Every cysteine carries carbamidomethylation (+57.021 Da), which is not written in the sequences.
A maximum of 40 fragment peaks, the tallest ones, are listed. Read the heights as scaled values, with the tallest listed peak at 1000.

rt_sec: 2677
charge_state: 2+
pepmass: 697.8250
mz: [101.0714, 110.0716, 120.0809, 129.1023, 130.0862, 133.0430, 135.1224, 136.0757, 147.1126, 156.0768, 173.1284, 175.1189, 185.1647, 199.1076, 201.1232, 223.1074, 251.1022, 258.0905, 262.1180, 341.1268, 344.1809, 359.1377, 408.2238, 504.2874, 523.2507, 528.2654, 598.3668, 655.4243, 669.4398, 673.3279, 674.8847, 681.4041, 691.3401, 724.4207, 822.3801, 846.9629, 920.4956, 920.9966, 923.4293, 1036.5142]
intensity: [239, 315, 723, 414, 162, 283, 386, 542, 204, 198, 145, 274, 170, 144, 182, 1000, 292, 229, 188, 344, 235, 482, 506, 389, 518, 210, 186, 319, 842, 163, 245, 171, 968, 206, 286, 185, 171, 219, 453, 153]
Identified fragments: 147.11 is y1, 408.22 is y4, 523.25 is y5, 691.34 is y7, 822.38 is y8, 923.43 is y9, 1036.51 is y10, 258.09 is b2, 359.14 is b3, 129.10 is y1-18, 130.09 is y1-17, 341.13 is b3-18, 133.04 is a1, 262.12 is internal GGF, 120.08 is Imm-F
Candidates, best first:
- CPTLTMPAN(deam)GGFK (prob. 0.99)
Molecular formula: C60H95N15O19S2; Mass error: -1.1 ppm; Species: Mus musculus; Neutral mass: 1393.635 Da

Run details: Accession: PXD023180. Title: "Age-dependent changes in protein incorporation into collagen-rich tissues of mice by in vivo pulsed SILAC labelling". The sample was prepared from Mus musculus. The sample: treatment: pulsed SILAC heavy lysine diet. Enzymatic digestion was performed using trypsin. How were the ions fragmented? By HCD.